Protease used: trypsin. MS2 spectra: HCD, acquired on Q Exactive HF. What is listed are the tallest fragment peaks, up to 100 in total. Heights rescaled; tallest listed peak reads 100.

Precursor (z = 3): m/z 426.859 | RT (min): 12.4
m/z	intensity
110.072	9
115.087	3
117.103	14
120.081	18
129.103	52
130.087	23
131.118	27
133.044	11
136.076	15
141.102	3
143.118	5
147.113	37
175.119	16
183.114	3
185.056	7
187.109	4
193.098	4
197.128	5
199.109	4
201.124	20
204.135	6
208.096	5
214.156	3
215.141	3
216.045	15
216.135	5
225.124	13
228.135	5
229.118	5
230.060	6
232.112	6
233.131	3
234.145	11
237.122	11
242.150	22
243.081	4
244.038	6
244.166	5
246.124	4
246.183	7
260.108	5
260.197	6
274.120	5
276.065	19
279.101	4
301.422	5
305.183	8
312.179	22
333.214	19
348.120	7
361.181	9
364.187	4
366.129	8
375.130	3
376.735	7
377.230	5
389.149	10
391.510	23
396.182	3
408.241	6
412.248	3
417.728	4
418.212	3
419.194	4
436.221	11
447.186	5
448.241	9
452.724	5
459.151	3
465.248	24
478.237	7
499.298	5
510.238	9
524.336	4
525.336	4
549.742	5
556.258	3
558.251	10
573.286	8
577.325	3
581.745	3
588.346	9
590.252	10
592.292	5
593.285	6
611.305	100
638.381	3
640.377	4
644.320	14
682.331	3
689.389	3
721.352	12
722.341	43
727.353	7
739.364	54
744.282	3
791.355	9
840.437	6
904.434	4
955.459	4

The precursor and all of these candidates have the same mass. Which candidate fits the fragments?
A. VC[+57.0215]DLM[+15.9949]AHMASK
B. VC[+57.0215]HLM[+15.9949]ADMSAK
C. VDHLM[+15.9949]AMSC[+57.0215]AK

A - VC[+57.0215]DLM[+15.9949]AHMASK. In terms of matched b and y ions, the counts are 14 for A, 6 for B and 3 for C.

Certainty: 0.99
Annotated peaks:
147.11	y1
234.15	y2
305.18	y3
436.22	y4
573.29	y5
644.32	y6
791.36	y7
396.18	y7++
904.43	y8
452.72	y8++
510.24	y9++
590.25	y10++
260.11	b2
375.13	b3
129.10	y1-H2O
130.09	y1-NH3
216.14	y2-H2O
418.21	y4-H2O
419.19	y4-NH3
556.26	y5-NH3
727.35	y7-CH4SO
840.44	y8-CH4SO
478.24	y9-CH4SO++
558.25	y10-CH4SO++
581.75	y10-NH3++
232.11	a2
110.07	imm(H)
133.04	imm(C(cam))